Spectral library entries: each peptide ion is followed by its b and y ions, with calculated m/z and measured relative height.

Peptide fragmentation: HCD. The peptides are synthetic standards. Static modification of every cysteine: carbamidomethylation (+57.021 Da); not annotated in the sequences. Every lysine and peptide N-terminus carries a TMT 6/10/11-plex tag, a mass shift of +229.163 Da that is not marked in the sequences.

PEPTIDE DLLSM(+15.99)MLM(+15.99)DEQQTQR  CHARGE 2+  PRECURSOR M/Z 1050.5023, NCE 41
175.119 22 y1
303.178 9 y2
345.197 100 b1
404.225 6 y3
458.281 59 b2
532.284 5 y4
571.365 37 b3
658.397 26 b4
660.342 19 y5
789.385 42 y6
805.433 5 b5
904.412 7 y7
936.473 3 b6

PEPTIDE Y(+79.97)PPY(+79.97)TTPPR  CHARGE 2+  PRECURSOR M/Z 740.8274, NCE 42
175.119 35 y1
272.172 13 y2
369.224 68 y3
456.205 8 y7 2+
470.272 10 y4
473.200 100 b1
504.731 12 y8 2+
570.253 10 b2
571.320 8 y5
667.305 3 b3
814.349 2 y6
910.335 3 b4
911.402 8 y7
1008.455 46 y8

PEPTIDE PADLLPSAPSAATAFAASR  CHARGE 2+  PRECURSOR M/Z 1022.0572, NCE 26
175.119 3 y1
262.151 1 y2
333.188 2 y3
398.260 8 b2
404.225 2 y4
513.287 68 b3
551.294 2 y5
622.331 1 y6
626.371 29 b4
739.455 100 b5
836.508 2 b6
923.540 3 b7
994.577 12 b8
1049.537 11 y11
1120.575 2 y12
1207.607 1 y13
1304.659 33 y14
1417.743 4 y15
1530.828 7 y16

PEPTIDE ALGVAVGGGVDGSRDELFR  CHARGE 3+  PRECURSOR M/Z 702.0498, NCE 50
175.119 62 y1
301.207 59 b1
322.187 10 y2
414.291 32 b2
435.271 16 y3
471.313 100 b3
490.251 7 y8 2+
564.314 23 y4
570.381 55 b4
641.418 32 b5
679.341 11 y5
740.487 3 b6
797.508 2 b7
854.530 1 b8

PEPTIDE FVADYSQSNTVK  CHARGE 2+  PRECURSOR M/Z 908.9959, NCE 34
376.276 82 y1
377.239 66 b1
475.344 21 y2
476.307 53 b2
547.344 26 b3
576.392 15 y3
662.371 100 b4
690.435 14 y4
777.467 26 y5
825.434 20 b5
905.525 13 y6
912.466 15 b6
992.557 22 y7
1040.525 10 b7
1127.557 6 b8
1155.621 39 y8
1241.600 9 b9
1270.648 14 y9
1341.685 22 y10
1342.648 17 b10
1440.753 13 y11
1441.716 13 b11

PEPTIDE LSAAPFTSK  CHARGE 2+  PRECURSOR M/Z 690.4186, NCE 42
343.254 52 b1
376.276 44 y1
430.286 77 b2
463.308 38 y2
501.323 100 b3
564.355 35 y3
572.361 76 b4
669.413 3 b5
711.424 11 y4
808.477 76 y5
816.482 8 b6
879.514 15 y6
917.529 4 b7
950.551 7 y7
1004.561 2 b8
1037.583 14 y8

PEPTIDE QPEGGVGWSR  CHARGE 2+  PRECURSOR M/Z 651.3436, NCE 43
175.119 52 y1
262.151 10 y2
358.229 100 b1
448.230 4 y3
455.282 2 b2
472.733 2 y9 2+
505.252 11 y4
584.324 10 b3
604.320 4 y5
641.346 5 b4
661.342 6 y6
698.367 30 b5
718.363 47 y7
797.435 11 b6
847.406 11 y8
854.457 24 b7
944.458 75 y9

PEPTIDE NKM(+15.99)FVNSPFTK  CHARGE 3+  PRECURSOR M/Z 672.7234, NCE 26
344.213 2 b1
351.239 4 b2 2+
361.226 19 y4 2+
376.276 10 y1
404.742 6 y5 2+
424.757 6 b3 2+
477.323 12 y2
498.291 13 b4 2+
547.825 53 b5 2+
604.847 41 b6 2+
624.392 11 y3
648.363 100 b7 2+
696.889 1 b8 2+
721.445 68 y4
770.423 7 b9 2+
808.477 22 y5
820.947 6 b10 2+
836.978 3 y10 2+
922.520 37 y6
1021.588 7 y7
1094.643 3 b5
1168.656 2 y8
1208.686 3 b6
1295.718 6 b7